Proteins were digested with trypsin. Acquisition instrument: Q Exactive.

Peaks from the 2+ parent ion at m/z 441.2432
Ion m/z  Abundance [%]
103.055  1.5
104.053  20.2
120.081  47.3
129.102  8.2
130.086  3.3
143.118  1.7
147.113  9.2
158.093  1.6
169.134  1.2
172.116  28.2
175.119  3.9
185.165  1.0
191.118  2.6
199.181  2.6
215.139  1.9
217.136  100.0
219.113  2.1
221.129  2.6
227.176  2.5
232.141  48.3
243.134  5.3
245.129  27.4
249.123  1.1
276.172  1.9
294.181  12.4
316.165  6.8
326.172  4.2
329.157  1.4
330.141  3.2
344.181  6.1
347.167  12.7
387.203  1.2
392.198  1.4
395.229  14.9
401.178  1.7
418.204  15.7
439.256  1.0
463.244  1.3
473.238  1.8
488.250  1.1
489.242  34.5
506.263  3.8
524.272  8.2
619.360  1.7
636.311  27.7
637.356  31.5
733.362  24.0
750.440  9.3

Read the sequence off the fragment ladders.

The 2+ precursor ion, m/z 441.2432, has neutral mass 880.472 Da.

Beginning at water plus a proton (19.018), read the y ions from the C-terminus:
y1 147.113: +128.095 = K
y2 294.181: +147.068 = F
y3 395.229: +101.048 = T
y4 524.272: +129.043 = E
y5 637.356: +113.084 = L/I
y6 750.440: +113.084 = L/I
MH+ exceeds the last y ion by 131.04, corresponding to M

Result: MIIETFK, 880.473 Da (calculated). The masses do not tell L from I, so that choice is not read from the ladders.

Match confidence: 99%
Peak annotations:
mz,ion
104.053,Imm-M
120.081,Imm-F
129.102,y1-H2O
130.086,y1-NH3
147.113,y1
199.181,int II-CO
215.139,int IE-CO
217.136,a2
221.129,int TF-CO
227.176,int II
243.134,int IE
245.129,b2
249.123,int TF
276.172,y2-H2O
294.181,y2
326.172,int IET-H2O
344.181,int IET
395.229,y3
506.263,y4-H2O
524.272,y4
637.356,y5
750.440,y6